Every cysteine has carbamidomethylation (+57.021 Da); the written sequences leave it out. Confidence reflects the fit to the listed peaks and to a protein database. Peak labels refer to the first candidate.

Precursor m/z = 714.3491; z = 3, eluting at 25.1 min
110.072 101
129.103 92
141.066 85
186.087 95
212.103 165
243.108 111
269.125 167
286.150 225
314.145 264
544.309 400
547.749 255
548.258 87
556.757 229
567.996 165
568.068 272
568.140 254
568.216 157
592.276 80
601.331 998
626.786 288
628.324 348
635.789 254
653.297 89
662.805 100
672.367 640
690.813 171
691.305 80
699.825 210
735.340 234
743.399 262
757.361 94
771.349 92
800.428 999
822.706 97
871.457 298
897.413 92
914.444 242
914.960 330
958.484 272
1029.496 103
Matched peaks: y6 = 544.309, y7 = 601.331, y8 = 672.367, y9 = 743.399, y10 = 800.428, y11 = 871.457, y12 = 958.484, y19(2+) = 757.361, y22(2+) = 914.444, b3 = 186.087, b4 = 243.108, b5 = 314.145, b8 = 628.324, b11 = 897.413, b14(2+) = 556.757, b15(2+) = 592.276, b16(2+) = 635.789, b18(2+) = 699.825, b19(2+) = 735.340, y1-H2O = 129.103, b14-H2O(2+) = 547.749, b16-H2O(2+) = 626.786, b17-NH3(2+) = 662.805, b18-H2O(2+) = 690.813, b18-NH3(2+) = 691.305, a5 = 286.150, internal GPG = 212.103
Call: GGAGAGTRPGDGGTASAGAAGPGAATK 0.99
PTMs: none
Molecular formula: C85H141N31O34
Calculated mass: 2140.0257 Da
Precursor mass error: -0.1 ppm
Share of listed intensity explained: 79%
Protein's organism: Homo sapiens
Observed mass: 2140.025 Da

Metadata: Species: Homo sapiens. Sample conditions: strain: Jurkat; extract: K-GG peptide immunoprecipitation; method: SILAC triple labelling (light/medium/heavy), basic reversed-phase fractionation; fraction: basic reversed-phase fraction 1. Precursors were fragmented using HCD.